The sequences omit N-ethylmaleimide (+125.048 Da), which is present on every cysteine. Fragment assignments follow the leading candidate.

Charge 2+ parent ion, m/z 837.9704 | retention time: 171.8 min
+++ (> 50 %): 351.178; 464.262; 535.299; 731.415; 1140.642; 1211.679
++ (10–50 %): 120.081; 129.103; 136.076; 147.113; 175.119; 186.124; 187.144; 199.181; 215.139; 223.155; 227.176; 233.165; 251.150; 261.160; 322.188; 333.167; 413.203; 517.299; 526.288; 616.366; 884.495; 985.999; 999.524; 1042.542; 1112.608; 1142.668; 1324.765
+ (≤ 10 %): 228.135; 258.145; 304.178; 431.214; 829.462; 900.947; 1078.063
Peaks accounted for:
y1 +K: 147.113
y4 +QLE: 517.299
y5 +V: 616.366
y9: 1140.642
y10 +A: 1211.679
y11 +L: 1324.765
y12(2+) +H: 731.415
b3 +NVH: 351.178
b4 +L: 464.262
b5 +A: 535.299
y1-H2O: 129.103
y2-H2O: 258.145
b3-H2O: 333.167
b9-NH3: 1042.542
a2: 186.124
prec-NH3(2+): 829.462
HL-CO internal: 223.155
VQ internal: 228.135
HL internal: 251.150
HLA internal: 322.188
Top hit: NVHLAPQWLVQLEK
Assignment confidence: 99%
Mods: none; Chemical formula: C78H123N21O20; Precursor mass error: +0.5 ppm; Intensity explained: 66%; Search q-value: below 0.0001; Neutral mass: 1673.926 Da; Residues whose order the peaks leave open: N1-V2, P6-L9, Q11-E13

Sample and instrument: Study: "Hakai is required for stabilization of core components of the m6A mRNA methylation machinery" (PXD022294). The biological material was derived from Drosophila melanogaster. Conditions of this sample: strain: S2R+; material: cells; genotype: control knockdown (lacZ dsRNA). The proteins had been digested by trypsin. Fragmentation was carried out by HCD, with Q Exactive Plus as the instrument.